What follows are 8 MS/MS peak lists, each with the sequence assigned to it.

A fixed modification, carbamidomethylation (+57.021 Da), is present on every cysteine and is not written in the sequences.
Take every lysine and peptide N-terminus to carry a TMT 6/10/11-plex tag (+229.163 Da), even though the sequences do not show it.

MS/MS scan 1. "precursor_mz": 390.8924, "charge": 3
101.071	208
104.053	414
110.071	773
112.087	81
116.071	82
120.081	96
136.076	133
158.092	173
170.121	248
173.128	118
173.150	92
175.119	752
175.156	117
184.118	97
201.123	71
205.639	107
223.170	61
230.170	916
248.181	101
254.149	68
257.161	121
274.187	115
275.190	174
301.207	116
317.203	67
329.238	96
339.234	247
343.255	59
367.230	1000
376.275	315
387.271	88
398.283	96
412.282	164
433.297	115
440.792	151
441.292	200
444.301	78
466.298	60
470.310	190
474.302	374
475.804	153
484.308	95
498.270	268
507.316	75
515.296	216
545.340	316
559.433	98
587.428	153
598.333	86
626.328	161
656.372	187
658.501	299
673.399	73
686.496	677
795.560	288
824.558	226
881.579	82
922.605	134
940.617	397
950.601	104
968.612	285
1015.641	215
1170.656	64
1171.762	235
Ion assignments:
175.119 y1 +R
274.187 y2 +V
387.271 y3 +L
474.302 y4 +S
545.340 y5 +A
673.399 y6 +Q
367.230 b1 +H
184.118 b1^2+
498.270 b2 +M
626.328 b3 +Q
158.092 y1-NH3
257.161 y2-NH3
656.372 y6-NH3
339.234 a1
598.333 a3
1170.656 precursor
101.071 Imm-Q
104.053 Imm-M
110.071 Imm-H
112.087 Imm-R-NH3
230.170 tag ion
Call: HMQASLVR, probability 99%
Modifications: only the fixed ones
Theoretical neutral mass: 1169.6542 Da
Intensity explained: 49%
Species: Homo sapiens

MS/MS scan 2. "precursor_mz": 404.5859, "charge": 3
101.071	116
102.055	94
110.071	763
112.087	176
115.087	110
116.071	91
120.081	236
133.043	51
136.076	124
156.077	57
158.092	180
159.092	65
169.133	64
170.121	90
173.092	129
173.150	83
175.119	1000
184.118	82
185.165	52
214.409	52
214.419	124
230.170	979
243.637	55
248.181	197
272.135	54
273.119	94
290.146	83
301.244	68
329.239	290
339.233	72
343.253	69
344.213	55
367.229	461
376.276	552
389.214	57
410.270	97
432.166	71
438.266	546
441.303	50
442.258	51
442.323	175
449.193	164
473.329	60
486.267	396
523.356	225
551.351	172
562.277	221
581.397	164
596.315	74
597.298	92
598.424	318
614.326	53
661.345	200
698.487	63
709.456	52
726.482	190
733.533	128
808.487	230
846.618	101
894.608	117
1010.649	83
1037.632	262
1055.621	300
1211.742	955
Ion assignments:
175.119 y1 +R
290.146 y2 +D
389.214 y3 +V
486.267 y4 +P
243.637 y4^2+
614.326 y5 +Q
442.258 y7^2+ +LR
329.239 b1 +V
442.323 b2 +L
598.424 b3 +R
726.482 b4 +Q
1037.632 b7 +PVD
158.092 y1-NH3
272.135 y2-H2O
273.119 y2-NH3
596.315 y5-H2O
597.298 y5-NH3
581.397 b3-NH3
709.456 b4-NH3
301.244 a1
698.487 a4
1211.742 precursor
101.071 Imm-Q
112.087 Imm-R-NH3
230.170 tag ion
Call: VLRQPVDR, probability 99%
Modifications: only the fixed ones
Theoretical neutral mass: 1210.7349 Da
Intensity explained: 48%
Species: Homo sapiens

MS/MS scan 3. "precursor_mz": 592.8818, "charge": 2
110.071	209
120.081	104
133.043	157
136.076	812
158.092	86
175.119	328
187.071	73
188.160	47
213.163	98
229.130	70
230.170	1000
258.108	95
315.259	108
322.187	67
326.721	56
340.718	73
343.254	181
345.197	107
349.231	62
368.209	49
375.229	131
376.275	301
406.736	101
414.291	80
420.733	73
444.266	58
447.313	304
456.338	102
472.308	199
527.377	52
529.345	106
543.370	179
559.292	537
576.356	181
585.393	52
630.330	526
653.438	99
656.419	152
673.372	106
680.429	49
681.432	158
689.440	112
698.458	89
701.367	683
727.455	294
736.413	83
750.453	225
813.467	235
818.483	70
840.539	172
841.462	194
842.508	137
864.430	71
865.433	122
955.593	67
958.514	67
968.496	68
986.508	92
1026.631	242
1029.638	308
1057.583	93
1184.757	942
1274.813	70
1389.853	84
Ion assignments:
175.119 y1 +R
529.345 y5
842.508 y8 +ALE
343.254 b1 +L
414.291 b2 +A
527.377 b3 +L
656.419 b4 +E
727.455 b5 +A
840.539 b6 +L
158.092 y1-NH3
229.130 y2-NH3
315.259 a1
1184.757 precursor
230.170 tag ion
Call: LALEALVAR, probability 90%
Modifications: only the fixed ones
Theoretical neutral mass: 1183.7491 Da
Intensity explained: 31%
Species: Homo sapiens

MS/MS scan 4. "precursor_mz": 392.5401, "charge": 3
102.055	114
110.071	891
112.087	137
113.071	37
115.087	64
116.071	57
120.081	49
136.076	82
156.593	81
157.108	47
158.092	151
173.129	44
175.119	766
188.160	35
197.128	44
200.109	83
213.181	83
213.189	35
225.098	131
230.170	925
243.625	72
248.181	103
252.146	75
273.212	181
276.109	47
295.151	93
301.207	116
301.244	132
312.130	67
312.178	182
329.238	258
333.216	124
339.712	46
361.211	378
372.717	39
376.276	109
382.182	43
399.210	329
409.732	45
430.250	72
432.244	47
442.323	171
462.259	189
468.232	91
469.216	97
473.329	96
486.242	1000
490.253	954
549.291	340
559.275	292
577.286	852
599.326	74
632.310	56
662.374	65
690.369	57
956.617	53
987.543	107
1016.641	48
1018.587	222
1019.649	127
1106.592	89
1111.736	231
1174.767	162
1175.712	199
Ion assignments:
175.119 y1 +R
312.178 y2 +H
156.593 y2^2+
399.210 y3 +S
200.109 y3^2+
486.242 y4 +S
243.625 y4^2+
599.326 y5 +L
361.211 b1 +M
490.253 b2 +E
577.286 b3 +S
690.369 b4 +L
157.108 y1-H2O
158.092 y1-NH3
295.151 y2-NH3
382.182 y3-NH3
468.232 y4-H2O
469.216 y4-NH3
559.275 b3-H2O
333.216 a1
462.259 a2
549.291 a3
662.374 a4
225.098 internal SH
312.130 internal SSH
102.055 Imm-E
110.071 Imm-H
112.087 Imm-R-NH3
230.170 tag ion
Call: MESLSSHR, probability 99%
Modifications: only the fixed ones
Theoretical neutral mass: 1174.5967 Da
Intensity explained: 72%
Species: Homo sapiens

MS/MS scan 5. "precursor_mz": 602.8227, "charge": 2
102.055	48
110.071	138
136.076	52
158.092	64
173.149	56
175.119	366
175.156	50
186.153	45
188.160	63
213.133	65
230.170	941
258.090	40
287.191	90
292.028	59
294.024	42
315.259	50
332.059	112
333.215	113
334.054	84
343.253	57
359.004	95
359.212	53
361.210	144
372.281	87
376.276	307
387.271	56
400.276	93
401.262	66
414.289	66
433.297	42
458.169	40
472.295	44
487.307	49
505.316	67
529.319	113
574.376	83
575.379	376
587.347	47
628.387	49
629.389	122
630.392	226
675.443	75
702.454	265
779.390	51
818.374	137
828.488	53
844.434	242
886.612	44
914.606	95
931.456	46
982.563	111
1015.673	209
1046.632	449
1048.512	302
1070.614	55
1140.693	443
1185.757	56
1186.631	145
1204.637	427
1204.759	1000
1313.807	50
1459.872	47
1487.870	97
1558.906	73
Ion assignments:
175.119 y1 +R
387.271 y3 +LV
587.347 y5 +AE
844.434 y7 +PC
361.210 b1 +M
818.374 b5
931.456 b6 +L
158.092 y1-NH3
333.215 a1
1204.637 precursor
102.055 Imm-E
230.170 tag ion
Call: MPCAELVR, probability 90%
Modifications: only the fixed ones
Theoretical neutral mass: 1203.6307 Da
Intensity explained: 28%
Species: Homo sapiens

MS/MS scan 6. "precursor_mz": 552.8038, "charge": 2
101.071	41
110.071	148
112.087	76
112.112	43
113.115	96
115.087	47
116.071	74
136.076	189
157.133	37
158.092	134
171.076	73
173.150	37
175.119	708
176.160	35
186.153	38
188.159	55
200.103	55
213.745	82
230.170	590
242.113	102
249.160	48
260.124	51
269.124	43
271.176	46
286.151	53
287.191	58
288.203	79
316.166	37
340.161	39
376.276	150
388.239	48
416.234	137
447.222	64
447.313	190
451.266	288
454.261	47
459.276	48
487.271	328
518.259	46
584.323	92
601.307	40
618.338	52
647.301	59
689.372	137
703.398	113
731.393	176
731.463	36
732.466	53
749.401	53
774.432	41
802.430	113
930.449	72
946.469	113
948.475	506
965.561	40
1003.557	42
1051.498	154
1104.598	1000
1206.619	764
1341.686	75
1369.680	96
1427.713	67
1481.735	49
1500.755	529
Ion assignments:
175.119 y1 +R
618.338 y5
689.372 y6 +A
287.191 b1 +G
416.234 b2 +E
487.271 b3 +A
584.323 b4 +P
731.393 b5 +F
802.430 b6 +A
158.092 y1-NH3
286.151 y2-NH3
601.307 y5-NH3
388.239 a2
459.276 a3
703.398 a5
774.432 a6
1104.598 precursor
316.166 internal APF
101.071 Imm-Q
112.087 Imm-R-NH3
230.170 tag ion
Call: GEAPFAQR, probability 99%
Modifications: only the fixed ones
Theoretical neutral mass: 1103.5926 Da
Intensity explained: 45%
Species: Homo sapiens

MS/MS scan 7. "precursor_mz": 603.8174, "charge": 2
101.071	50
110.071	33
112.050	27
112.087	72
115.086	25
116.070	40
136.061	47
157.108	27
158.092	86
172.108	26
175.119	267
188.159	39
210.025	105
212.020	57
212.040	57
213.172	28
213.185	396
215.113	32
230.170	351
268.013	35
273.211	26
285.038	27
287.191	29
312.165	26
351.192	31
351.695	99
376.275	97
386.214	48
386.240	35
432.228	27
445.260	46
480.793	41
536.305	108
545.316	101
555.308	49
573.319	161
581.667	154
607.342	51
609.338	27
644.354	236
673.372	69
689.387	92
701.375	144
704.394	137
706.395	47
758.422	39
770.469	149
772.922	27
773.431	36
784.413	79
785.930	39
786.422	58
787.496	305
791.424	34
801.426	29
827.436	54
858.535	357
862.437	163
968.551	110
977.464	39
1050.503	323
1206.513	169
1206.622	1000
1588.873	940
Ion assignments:
175.119 y1 +R
862.437 y8
432.228 b2 +DS
545.316 b3 +L
673.372 b4 +Q
801.426 b5 +Q
157.108 y1-H2O
158.092 y1-NH3
215.113 y2-NH3
773.431 a5
1206.622 precursor
101.071 Imm-Q
112.087 Imm-R-NH3
230.170 tag ion
Call: DSLQQSSGR, probability 90%
Modifications: only the fixed ones
Theoretical neutral mass: 1205.6203 Da
Intensity explained: 30%
Species: Homo sapiens

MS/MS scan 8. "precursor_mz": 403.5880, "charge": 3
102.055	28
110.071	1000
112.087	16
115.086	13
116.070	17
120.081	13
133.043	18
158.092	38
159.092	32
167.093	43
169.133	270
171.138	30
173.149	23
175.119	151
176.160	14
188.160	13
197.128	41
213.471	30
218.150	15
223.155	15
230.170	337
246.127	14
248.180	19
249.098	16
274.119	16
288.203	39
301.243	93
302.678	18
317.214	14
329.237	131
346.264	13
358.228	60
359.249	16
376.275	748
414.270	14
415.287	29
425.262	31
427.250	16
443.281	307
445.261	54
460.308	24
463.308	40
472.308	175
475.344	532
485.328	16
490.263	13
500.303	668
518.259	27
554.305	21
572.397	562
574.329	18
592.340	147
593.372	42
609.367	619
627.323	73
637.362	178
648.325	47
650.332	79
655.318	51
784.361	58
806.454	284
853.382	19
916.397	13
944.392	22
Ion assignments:
376.275 y1 +K
475.344 y2 +V
572.397 y3 +P
329.237 b1 +V
443.281 b2 +N
500.303 b3 +G
637.362 b4 +H
359.249 y1-NH3
301.243 a1
415.287 a2
472.308 a3
609.367 a4
169.133 internal PV-CO
197.128 internal PV
110.071 Imm-H
230.170 tag ion
Call: VNGHPVK, probability 99%
Modifications: only the fixed ones
Theoretical neutral mass: 1207.7443 Da
Intensity explained: 76%
Species: Homo sapiens

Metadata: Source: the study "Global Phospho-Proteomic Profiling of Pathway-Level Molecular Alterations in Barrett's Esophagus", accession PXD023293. The sample derives from Homo sapiens. Proteins were proteolysed with trypsin. Analysis was carried out on Q Exactive HF-X. The peak lists were processed by MaxQuant, which moves fragments of known charge to their 1+ m/z.